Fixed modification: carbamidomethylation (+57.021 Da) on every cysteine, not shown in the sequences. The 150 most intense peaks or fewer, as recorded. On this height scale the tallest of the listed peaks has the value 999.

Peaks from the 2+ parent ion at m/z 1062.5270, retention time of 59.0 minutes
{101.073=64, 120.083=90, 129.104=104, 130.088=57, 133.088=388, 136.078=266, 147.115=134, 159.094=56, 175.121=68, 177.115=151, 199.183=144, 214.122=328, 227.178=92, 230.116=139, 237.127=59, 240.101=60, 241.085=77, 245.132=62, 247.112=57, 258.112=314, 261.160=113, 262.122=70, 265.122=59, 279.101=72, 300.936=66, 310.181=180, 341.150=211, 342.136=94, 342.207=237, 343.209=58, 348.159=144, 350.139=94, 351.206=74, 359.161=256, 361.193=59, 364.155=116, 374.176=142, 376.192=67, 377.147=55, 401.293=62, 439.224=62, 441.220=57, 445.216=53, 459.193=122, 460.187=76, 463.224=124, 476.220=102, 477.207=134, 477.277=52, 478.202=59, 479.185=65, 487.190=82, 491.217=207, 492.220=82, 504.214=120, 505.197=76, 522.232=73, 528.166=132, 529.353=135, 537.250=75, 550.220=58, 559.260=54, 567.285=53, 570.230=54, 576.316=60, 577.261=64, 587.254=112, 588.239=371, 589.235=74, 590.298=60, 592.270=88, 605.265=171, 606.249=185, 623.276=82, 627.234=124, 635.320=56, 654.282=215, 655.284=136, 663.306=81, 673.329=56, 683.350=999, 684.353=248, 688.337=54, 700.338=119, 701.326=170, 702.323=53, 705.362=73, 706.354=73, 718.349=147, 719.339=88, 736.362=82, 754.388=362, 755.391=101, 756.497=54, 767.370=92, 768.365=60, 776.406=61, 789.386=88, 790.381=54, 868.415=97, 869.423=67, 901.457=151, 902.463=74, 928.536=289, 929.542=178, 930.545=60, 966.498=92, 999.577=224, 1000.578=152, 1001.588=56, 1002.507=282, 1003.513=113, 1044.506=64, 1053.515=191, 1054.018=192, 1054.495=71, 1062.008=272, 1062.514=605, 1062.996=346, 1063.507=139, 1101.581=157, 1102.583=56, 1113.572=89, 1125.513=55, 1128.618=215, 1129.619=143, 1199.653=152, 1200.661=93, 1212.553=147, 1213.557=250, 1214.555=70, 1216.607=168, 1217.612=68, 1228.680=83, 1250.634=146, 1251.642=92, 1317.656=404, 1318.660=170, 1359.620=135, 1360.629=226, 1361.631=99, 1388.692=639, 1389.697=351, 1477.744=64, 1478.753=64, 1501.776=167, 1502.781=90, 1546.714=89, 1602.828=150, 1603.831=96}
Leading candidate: QETYTIATDVTFAPFEYK - firm, 99%
Modified residues: none
Formula: C99H142N20O32
Calculated monoisotopic mass: 2123.0099 Da
Intensity explained: 44%
Backbone bonds with an ion: 15 of 17
Observed mass: 2123.039 Da
Order taken from the database: Q1-E2, P14-F15
Peak assignments: 147.115 [y1], 310.181 [y2], 439.224 [y3], 683.350 [y5], 754.388 [y6], 901.457 [y7], 1002.507 [y8], 1101.581 [y9], 1216.607 [y10], 1317.656 [y11], 1388.692 [y12], 1501.776 [y13], 1602.828 [y14], 258.112 [b2], 359.161 [b3], 522.232 [b4], 623.276 [b5], 736.362 [b6], 129.104 [y1-H2O], 130.088 [y1-NH3], 240.101 [b2-H2O], 241.085 [b2-NH3], 341.150 [b3-H2O], 342.136 [b3-NH3], 504.214 [b4-H2O], 505.197 [b4-NH3], 605.265 [b5-H2O], 606.249 [b5-NH3], 718.349 [b6-H2O], 719.339 [b6-NH3], 789.386 [b7-H2O], 101.073 [a1], 230.116 [a2], 1053.515 [prec-H2O++], 237.127 [int. TY-CO], 245.132 [int. PF], 247.112 [int. TY-H2O], 265.122 [int. TY], 374.176 [int. PFE], 445.216 [int. APFE], 463.224 [int. DVTF], 120.083 [imm. F], 136.078 [imm. Y], 684.353 [y5 M+1], 755.391 [y6 M+1], 902.463 [y7 M+1], 1003.513 [y8 M+1], 1054.018 [prec-H2O++ M+1], 1102.583 [y9 M+1], 1217.612 [y10 M+1], 1318.660 [y11 M+1], 1389.697 [y12 M+1], 1502.781 [y13 M+1], 1603.831 [y14 M+1]
Probably co-isolated: VNFDTWFSEQTLYDDNK, 2+, precursor 1061.49. Ions: 214.122 [b2], 261.160 [y2], 361.193 [b3], 476.220 [b4], 491.217 [y4], 654.282 [y5], 767.370 [y6], 868.415 [y7], 1212.553 [y10], 1359.620 [y11]

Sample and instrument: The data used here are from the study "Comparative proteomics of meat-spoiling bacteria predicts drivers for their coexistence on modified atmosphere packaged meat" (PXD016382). The sample: material: bacterial cells; medium: meat simulation medium; time: exponential growth phase. Proteolytic enzyme: trypsin. Peptides were fragmented with HCD and the spectra were recorded on Q Exactive HF-X.